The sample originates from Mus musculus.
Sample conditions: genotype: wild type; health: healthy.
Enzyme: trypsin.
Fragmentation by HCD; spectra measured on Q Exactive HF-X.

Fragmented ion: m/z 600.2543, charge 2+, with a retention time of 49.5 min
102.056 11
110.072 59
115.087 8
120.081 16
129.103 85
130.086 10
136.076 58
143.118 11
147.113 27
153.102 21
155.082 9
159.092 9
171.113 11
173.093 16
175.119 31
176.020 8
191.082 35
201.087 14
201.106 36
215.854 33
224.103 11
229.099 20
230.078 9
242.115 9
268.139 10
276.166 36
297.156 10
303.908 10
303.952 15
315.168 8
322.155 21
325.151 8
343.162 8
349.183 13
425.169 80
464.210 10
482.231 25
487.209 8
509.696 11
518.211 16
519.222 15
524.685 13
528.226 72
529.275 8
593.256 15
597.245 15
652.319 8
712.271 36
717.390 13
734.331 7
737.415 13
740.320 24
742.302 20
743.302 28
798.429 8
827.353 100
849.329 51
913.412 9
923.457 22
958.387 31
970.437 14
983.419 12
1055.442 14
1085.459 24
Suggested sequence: GSPMSFEDSSR
Estimated confidence: near certain
Precursor error: +1.3 ppm | Bond coverage: 8 of 10 | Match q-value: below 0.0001 | Organism: Mus musculus | Precursor neutral mass: 1198.494 Da | Residues whose order the peaks leave open: G1-S2
Fragment ions: y1 (175.119), y3 (349.183), y4 (464.210), y5 (593.256), y6 (740.320), y7 (827.353), y8 (958.387), y9 (1055.442), y9++ (528.226), b3 (242.115), y9-H2O++ (519.222), b3-H2O (224.103), Imm-E (102.056), Imm-F (120.081)